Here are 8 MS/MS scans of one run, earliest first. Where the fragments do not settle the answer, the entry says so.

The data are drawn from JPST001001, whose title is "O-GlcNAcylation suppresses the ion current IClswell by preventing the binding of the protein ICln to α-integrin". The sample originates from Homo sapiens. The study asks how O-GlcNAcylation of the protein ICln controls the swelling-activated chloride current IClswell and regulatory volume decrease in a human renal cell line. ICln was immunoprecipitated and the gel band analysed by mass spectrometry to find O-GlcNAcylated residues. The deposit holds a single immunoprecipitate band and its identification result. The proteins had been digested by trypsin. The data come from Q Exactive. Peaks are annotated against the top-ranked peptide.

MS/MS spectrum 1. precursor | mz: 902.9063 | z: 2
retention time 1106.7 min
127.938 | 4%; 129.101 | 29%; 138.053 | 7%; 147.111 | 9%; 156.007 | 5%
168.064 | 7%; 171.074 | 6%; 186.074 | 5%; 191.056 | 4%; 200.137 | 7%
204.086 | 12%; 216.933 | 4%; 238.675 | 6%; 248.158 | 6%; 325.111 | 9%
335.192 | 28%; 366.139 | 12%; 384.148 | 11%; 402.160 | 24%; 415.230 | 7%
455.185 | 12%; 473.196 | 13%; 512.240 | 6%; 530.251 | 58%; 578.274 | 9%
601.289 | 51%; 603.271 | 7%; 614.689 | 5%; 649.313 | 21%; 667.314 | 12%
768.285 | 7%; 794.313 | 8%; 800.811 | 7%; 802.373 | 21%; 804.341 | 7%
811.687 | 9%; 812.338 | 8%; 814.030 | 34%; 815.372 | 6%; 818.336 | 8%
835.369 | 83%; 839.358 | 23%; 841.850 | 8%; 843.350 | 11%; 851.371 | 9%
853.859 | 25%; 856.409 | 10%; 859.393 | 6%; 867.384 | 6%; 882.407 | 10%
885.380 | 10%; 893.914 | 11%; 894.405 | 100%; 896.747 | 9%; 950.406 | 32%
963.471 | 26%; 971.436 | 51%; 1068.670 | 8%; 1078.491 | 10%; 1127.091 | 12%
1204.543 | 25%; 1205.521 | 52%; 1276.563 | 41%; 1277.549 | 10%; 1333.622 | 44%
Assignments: y1 +K = 147.111; y2 +T = 248.158; y3 +S = 335.192; y6 +GGE = 578.274; y7 +A = 649.313; y9 +GE = 835.369; y13 = 1204.543; b2 +KA = 200.137; b5 +GGT = 415.230; b6 +D = 530.251; b7 +A = 601.289; b10 +PSA = 856.409; y1-H2O = 129.101; y9-NH3 = 818.336; b6-H2O = 512.240; prec-H2O++ = 893.914; prec-NH3++ = 894.405
Rank 1: KAGGTDAPSANGEAGGESTK [fairly high, 90%]
Chemical formula: C71H117N23O32; Precursor error: -14.1 ppm; Precursor neutral mass: 1803.798 Da

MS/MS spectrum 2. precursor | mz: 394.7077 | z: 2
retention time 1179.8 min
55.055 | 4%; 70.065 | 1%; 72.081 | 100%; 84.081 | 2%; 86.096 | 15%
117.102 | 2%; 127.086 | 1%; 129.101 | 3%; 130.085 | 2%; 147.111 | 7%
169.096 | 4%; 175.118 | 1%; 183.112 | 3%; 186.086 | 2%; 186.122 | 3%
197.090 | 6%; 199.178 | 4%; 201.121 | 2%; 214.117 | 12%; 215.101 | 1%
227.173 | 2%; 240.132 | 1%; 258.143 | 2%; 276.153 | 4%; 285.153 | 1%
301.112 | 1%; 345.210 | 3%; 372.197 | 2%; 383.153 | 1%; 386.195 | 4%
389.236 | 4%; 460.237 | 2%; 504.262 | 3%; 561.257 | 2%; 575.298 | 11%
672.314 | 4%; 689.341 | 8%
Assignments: y1 +K = 147.111; y2 +E = 276.153; y3 +I = 389.236; y4 +D = 504.262; y5 +A = 575.298; y6 +N = 689.341; b2 +VN = 214.117; b3 +A = 285.153; y1-H2O = 129.101; y1-NH3 = 130.085; y2-H2O = 258.143; y6-NH3 = 672.314; b2-NH3 = 197.090; b4-NH3 = 383.153; a2 = 186.122; prec-NH3++ = 386.195; NA internal = 186.086; NAD internal = 301.112; Imm-V = 72.081; Imm-K-NH3 = 84.081; Imm-L/I = 86.096
Rank 1: VNADIEK [high, 99%]
Chemical formula: C33H57N9O13; Precursor error: -8.5 ppm; Precursor neutral mass: 787.401 Da

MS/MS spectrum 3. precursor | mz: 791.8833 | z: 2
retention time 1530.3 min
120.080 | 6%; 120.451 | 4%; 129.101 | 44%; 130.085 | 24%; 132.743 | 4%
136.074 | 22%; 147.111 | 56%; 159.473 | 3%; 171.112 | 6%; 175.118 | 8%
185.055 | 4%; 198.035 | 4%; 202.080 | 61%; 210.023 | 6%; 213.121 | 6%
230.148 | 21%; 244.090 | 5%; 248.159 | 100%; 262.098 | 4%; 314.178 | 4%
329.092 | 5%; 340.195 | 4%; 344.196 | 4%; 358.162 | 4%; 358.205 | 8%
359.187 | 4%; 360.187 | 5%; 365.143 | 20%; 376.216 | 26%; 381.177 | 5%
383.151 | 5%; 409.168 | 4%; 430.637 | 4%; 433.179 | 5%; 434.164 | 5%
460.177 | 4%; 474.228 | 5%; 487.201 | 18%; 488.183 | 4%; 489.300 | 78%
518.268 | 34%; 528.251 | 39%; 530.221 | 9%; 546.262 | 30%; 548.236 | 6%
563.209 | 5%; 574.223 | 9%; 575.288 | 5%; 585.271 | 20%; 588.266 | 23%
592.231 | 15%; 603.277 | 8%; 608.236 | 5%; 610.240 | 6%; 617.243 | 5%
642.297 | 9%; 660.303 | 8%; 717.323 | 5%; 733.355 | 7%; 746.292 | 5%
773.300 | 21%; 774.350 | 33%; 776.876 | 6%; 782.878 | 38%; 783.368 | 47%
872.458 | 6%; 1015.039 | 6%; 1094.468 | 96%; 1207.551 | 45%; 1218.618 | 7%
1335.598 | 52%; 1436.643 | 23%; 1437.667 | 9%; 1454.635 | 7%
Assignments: y1 +K = 147.111; y2 +T = 248.159; y3 +Q = 376.216; y4 +I = 489.300; y10 = 1218.618; b2 +SN = 202.080; b3 +Y = 365.143; b9 = 1094.468; b10 +I = 1207.551; b11 +Q = 1335.598; b12 +T = 1436.643; y1-H2O = 129.101; y1-NH3 = 130.085; y2-H2O = 230.148; y3-H2O = 358.205; y3-NH3 = 359.187; b2-NH3 = 185.055; b4-H2O = 434.164; b5-H2O = 563.209; prec-H2O++ = 782.878; prec-NH3++ = 783.368; Imm-Y = 136.074
Rank 1: SNYSELREDIQTK [high, 99%]
Chemical formula: C66H107N19O26; Precursor error: -7.2 ppm; Precursor neutral mass: 1581.752 Da

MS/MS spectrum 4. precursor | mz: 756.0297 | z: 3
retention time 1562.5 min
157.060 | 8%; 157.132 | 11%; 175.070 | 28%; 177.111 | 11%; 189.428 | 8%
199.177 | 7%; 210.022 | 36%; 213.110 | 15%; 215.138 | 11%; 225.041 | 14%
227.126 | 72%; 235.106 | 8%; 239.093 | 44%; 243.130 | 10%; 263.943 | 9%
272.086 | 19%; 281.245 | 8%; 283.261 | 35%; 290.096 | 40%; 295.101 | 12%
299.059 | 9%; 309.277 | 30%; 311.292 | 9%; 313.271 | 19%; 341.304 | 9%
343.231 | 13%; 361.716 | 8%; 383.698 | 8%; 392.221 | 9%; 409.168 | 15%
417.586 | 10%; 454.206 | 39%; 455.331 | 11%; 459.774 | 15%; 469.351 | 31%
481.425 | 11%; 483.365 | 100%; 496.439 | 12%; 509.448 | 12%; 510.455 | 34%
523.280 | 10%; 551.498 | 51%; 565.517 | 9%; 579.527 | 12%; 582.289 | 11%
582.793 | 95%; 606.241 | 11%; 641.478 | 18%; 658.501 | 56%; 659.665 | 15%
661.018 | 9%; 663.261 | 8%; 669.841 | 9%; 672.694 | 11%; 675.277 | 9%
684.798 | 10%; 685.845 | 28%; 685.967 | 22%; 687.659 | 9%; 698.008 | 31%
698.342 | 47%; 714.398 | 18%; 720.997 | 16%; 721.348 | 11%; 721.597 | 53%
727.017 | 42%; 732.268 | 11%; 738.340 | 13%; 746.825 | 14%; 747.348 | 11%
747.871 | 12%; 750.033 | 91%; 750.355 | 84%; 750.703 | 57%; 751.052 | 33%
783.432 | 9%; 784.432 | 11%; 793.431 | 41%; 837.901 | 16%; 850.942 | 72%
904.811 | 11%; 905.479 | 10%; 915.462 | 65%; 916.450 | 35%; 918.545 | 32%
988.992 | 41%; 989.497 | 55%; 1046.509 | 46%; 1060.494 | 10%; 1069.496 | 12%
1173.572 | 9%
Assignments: y3 +PVK = 343.231; y6++ +HNK = 361.716; y8 +PV = 918.545; y8++ = 459.774; y12++ = 714.398; y14++ +SA = 793.431; y15++ +D = 850.942; y16++ +E = 915.462; y17++ +F = 988.992; y17+++ = 659.665; y18++ +D = 1046.509; y18+++ = 698.008; y19+++ +S = 727.017; b2 +SS = 175.070; b3 +D = 290.096; b19++ = 1060.494; b2-H2O = 157.060; b3-H2O = 272.086; prec-H2O+++ = 750.033; prec-NH3+++ = 750.355; y18+++ isotope = 698.342; y17++ isotope = 989.497
Rank 1: SSDFEDSAHLMQPVHNKPVK [high, 99%]
Chemical formula: C98H152N28O32S; Precursor error: -7.7 ppm; Precursor neutral mass: 2265.067 Da

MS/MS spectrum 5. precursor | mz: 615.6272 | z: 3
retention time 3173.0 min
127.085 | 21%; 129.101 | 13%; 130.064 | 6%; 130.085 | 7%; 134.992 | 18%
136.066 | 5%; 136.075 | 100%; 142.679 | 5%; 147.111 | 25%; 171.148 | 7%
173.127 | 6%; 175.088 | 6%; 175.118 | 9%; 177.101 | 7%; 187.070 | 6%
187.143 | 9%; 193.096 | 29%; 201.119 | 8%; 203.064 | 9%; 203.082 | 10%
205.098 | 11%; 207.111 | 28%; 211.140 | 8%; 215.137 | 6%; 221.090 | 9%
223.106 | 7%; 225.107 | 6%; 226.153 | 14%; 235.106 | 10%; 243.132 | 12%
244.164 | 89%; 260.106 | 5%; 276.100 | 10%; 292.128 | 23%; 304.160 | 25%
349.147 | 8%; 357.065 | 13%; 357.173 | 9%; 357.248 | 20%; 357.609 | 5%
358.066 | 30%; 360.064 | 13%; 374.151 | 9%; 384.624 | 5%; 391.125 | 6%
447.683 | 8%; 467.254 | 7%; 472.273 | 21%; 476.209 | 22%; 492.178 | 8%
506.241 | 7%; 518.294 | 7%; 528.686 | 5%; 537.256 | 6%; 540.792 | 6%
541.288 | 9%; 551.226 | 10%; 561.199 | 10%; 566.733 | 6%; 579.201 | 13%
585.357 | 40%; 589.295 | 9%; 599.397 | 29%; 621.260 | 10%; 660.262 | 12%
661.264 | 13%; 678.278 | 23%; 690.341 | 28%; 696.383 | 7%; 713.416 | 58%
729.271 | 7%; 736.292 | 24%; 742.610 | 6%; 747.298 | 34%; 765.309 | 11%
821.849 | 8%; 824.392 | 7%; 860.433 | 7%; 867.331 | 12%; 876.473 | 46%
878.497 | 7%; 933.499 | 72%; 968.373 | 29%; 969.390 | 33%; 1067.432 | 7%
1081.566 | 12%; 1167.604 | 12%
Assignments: y1 +K = 147.111; y2 +P = 244.164; y3 +L = 357.248; y4 +D = 472.273; y5 +L = 585.357; y6 +Q = 713.416; y7 +Y = 876.473; y8 +G = 933.499; y8++ = 467.254; y9++ +F = 540.792; y10 +S = 1167.604; b2 +M[+15.9949]Q = 276.100; b3 +D = 391.125; b4 +T = 492.178; b5 +S = 579.201; b6 +V = 678.278; b7 +S = 765.309; b9 +FG = 969.390; y1-H2O = 129.101; y1-NH3 = 130.085; y2-H2O = 226.153; y6-NH3 = 696.383; b5-H2O = 561.199; b6-H2O = 660.262; b7-H2O = 747.298; FG-CO internal = 177.101; GY-CO internal = 193.096; FG internal = 205.098; SF-CO internal = 207.111; GY internal = 221.090; SF internal = 235.106; YQ internal = 292.128; GYQ internal = 349.147; QLD internal = 357.173; Imm-Y = 136.075
Rank 1: M[+15.9949]QDTSVSFGYQLDLPK [high, 99%]
Chemical formula: C81H125N19O28S; Precursor error: -3.5 ppm; Precursor neutral mass: 1843.860 Da

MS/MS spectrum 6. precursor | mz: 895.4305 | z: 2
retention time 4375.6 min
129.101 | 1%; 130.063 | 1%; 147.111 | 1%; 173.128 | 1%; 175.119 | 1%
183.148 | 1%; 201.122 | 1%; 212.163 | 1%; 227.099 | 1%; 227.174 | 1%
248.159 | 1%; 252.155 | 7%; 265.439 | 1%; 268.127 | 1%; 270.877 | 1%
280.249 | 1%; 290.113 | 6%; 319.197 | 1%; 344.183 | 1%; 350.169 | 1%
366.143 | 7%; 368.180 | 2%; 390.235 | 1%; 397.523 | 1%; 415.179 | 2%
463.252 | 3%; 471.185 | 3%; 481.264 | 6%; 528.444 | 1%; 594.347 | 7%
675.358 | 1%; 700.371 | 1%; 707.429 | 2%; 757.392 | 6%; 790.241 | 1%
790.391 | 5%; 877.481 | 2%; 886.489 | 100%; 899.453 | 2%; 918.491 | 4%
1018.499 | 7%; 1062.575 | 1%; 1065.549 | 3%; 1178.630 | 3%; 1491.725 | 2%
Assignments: nothing assigned
Rank 1: not identified
Precursor neutral mass: 1788.846 Da

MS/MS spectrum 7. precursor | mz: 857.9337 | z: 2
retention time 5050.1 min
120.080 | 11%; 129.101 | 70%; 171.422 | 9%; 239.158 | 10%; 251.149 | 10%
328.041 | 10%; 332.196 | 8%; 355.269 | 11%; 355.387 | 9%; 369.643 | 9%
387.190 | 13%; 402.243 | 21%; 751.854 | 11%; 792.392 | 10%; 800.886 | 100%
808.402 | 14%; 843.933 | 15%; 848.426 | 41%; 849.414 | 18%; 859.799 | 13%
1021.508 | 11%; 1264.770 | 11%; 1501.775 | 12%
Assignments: nothing assigned
Rank 1: not identified
Precursor neutral mass: 1713.853 Da

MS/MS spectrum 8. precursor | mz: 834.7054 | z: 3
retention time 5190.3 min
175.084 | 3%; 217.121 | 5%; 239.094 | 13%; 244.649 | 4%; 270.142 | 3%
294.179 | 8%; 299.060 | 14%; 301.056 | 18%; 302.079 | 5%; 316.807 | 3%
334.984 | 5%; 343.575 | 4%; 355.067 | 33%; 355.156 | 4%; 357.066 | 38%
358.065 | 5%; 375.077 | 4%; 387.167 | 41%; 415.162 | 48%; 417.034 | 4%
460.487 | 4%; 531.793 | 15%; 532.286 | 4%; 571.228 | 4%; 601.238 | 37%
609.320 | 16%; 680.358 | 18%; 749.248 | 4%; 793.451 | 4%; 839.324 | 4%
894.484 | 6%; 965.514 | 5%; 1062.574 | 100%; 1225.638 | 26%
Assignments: nothing assigned
Rank 1: unassigned
Precursor neutral mass: 2501.094 Da